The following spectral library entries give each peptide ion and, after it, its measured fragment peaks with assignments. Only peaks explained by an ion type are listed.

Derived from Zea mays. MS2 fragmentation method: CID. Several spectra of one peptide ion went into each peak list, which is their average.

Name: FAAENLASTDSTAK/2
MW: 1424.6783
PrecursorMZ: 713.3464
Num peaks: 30
219.108 7 b2
290.144 9 b3
315.124 6 internal AEN
391.191 5 a4
406.222 5 y4
419.185 13 b4
516.202 14 b5-NH3
521.248 6 y5
533.227 12 b5
595.777 5 y12-NH3²⁺
604.284 10 y12²⁺
618.314 7 a6
622.295 13 y6
628.299 4 b6-H2O
629.282 18 b6-NH3
646.309 23 b6
691.316 3 y7-H2O
700.319 7 b7-NH3
704.330 9 precursor-H2O²⁺
704.826 11 precursor-NH3²⁺
709.326 60 y7
717.346 9 b7
762.352 4 y8-H2O
780.362 100 y8
804.376 3 b8
893.445 29 y9
1007.488 36 y10
1136.529 17 y11
1207.566 17 y12
1278.599 3 y13
Conf.: firm, 99%

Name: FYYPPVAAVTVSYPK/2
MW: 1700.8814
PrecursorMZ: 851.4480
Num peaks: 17
283.138 11 a2
311.133 14 b2
407.219 2 y3
474.195 7 b3
543.253 3 a4
566.315 5 y11²⁺
571.247 4 b4
614.841 100 y12²⁺
694.367 5 y6
696.373 13 y13²⁺
767.365 2 b6
793.434 3 y7
864.470 7 y8
935.508 9 y9
1034.579 3 y10
1131.626 14 y11
1228.680 16 y12
Conf.: firm, 99%